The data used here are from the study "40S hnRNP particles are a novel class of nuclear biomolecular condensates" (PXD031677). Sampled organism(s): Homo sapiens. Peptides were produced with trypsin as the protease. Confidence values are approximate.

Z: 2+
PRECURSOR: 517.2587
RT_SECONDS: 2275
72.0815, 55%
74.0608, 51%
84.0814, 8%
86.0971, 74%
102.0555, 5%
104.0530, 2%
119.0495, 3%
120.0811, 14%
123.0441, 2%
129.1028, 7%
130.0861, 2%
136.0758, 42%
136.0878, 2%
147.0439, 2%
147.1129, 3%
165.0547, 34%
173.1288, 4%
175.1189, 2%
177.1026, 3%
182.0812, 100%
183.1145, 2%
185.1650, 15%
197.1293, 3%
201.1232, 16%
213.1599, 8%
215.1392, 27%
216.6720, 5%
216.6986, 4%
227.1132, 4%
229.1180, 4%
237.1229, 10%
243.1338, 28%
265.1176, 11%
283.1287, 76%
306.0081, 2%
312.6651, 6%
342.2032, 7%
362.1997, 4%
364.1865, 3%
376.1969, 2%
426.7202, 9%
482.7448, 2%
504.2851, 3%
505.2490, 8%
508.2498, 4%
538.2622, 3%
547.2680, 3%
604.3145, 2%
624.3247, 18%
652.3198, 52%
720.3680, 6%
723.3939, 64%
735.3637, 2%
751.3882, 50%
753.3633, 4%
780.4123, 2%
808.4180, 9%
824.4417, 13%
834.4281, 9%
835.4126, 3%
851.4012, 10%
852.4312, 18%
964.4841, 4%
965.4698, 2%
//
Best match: SRGFGFVTY (confidence 95%)
Modifications: none
Molecular formula: C49H68N12O13
Monoisotopic mass: 1032.5029 Da
Intensity explained: 66%
Backbone bonds with an ion: 4 of 8
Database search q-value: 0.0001
Measured neutral mass: 1032.503 Da
Order not shown by the fragments: S1-G5
Fragment matches:
imm. V: 72.0815
imm. T: 74.0608
imm. F: 120.0811
imm. Y: 136.0758
internal-VT-CO: 173.1288
y1: 182.0812
internal-VT-H2O: 183.1145
internal-VT: 201.1232
b2-NH3: 227.1132
y2-H2O: 265.1176
y2: 283.1287
y3-H2O: 364.1865
b7++: 376.1969
b8++: 426.7202
b5: 505.2490
p-H2O++: 508.2498
a6: 624.3247
b6: 652.3198
a7: 723.3939
b7: 751.3882
a8: 824.4417
b8-H2O: 834.4281
b8-NH3: 835.4126
b8: 852.4312